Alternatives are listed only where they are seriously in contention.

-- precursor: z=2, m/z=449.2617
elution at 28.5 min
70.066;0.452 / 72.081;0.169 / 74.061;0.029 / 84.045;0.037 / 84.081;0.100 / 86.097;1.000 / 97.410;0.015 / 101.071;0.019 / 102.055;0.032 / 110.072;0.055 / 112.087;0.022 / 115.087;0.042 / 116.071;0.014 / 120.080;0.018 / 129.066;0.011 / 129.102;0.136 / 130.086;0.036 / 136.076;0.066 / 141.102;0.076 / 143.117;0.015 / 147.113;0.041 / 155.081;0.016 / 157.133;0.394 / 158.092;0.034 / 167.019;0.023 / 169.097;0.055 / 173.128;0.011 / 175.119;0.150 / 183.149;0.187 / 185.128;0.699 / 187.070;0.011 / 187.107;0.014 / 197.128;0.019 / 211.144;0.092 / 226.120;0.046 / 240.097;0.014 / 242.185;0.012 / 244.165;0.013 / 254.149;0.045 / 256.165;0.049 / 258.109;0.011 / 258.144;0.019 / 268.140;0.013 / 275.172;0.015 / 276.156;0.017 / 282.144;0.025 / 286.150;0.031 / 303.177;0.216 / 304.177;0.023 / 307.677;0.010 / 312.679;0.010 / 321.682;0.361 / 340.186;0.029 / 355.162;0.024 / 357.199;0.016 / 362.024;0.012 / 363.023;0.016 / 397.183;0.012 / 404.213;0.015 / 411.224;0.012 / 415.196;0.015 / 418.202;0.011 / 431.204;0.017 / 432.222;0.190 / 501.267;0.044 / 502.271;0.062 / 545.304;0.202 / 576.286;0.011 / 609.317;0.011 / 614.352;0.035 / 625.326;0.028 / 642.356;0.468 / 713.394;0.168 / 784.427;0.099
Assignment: LAAPIEQR, probability 0.99
Order not shown by the fragments: none
Ion assignments: 70.066: imm P | 84.045: imm E-H2O | 86.097: imm L/I | 101.071: imm Q | 102.055: imm E | 112.087: imm R-NH3 | 141.102: internal AP-CO | 157.133: a2+ | 158.092: y1-NH3+ | 169.097: internal AP | 175.119: y1+ | 183.149: internal PI-CO | 185.128: b2+ | 211.144: internal PI | 240.097: internal EQ-H2O | 256.165: b3+ | 258.109: internal EQ | 286.150: y2-NH3+ | 303.177: y2+ | 312.679: y5-H2O++ | 321.682: y5++ | 340.186: internal PIE | 357.199: y6++ | 411.224: internal APIE | 415.196: y3-NH3+ | 432.222: y3+ | 545.304: y4+ | 625.326: y5-NH3+ | 642.356: y5+ | 713.394: y6+ | 784.427: y7+

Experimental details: The peptides result from digestion with trypsin. Fragmentation by HCD; spectra measured on Q Exactive.